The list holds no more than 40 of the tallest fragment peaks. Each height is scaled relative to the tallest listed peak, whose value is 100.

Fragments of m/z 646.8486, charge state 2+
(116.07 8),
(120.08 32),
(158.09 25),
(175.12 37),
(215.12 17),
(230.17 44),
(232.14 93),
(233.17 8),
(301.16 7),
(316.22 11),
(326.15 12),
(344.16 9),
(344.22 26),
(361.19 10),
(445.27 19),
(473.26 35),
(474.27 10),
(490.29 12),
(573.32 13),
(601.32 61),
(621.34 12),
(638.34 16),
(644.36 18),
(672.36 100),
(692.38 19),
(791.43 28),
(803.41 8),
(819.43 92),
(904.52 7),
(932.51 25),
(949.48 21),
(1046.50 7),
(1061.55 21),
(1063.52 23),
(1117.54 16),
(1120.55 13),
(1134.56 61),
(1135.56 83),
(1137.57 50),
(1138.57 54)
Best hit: [TMT6plex]-NEQAFIEGR [99%]
Modifications: a TMT 6/10/11-plex tag on the N-terminus
Molecular formula: C53[13C]4H90N15[15N]O18
Calculated mass: 1291.6724 Da
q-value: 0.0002
Protein: Transcription elongation factor GreA (greA, B8FZE7)
Residues: 55-63
Protein's organism: Desulfitobacterium hafniense
Residues whose order the peaks leave open: none
Annotated peaks:
(116.07 8) [?],
(120.08 32) [imm(F)],
(158.09 25) [y1-NH3],
(175.12 37) [y1],
(215.12 17) [y2-NH3],
(230.17 44) [intact tag],
(232.14 93) [y2],
(233.17 8) [?],
(301.16 7) [?],
(316.22 11) [a1],
(326.15 12) [?],
(344.16 9) [y3-NH3],
(344.22 26) [b1],
(361.19 10) [y3],
(445.27 19) [a2],
(473.26 35) [b2],
(474.27 10) [y4],
(490.29 12) [?],
(573.32 13) [a3],
(601.32 61) [b3],
(621.34 12) [y5],
(638.34 16) [precursor-NH3²⁺],
(644.36 18) [a4],
(672.36 100) [b4],
(692.38 19) [y6],
(791.43 28) [a5],
(803.41 8) [y7-NH3],
(819.43 92) [b5],
(904.52 7) [a6],
(932.51 25) [b6],
(949.48 21) [y8],
(1046.50 7) [?],
(1061.55 21) [b7],
(1063.52 23) [?],
(1117.54 16) [?],
(1120.55 13) [?],
(1134.56 61) [?],
(1135.56 83) [?],
(1137.57 50) [?],
(1138.57 54) [?]

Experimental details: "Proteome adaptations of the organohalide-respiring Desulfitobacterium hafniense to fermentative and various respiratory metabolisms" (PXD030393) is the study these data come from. Species sampled: Desulfitobacterium hafniense DCB-2. Conditions of this sample: strain: DCB-2; material: cells; extract: OFF-Gel peptide fraction; fraction: 02. The enzyme used for digestion was trypsin. Precursors were fragmented using HCD; instrument: Orbitrap Fusion Lumos.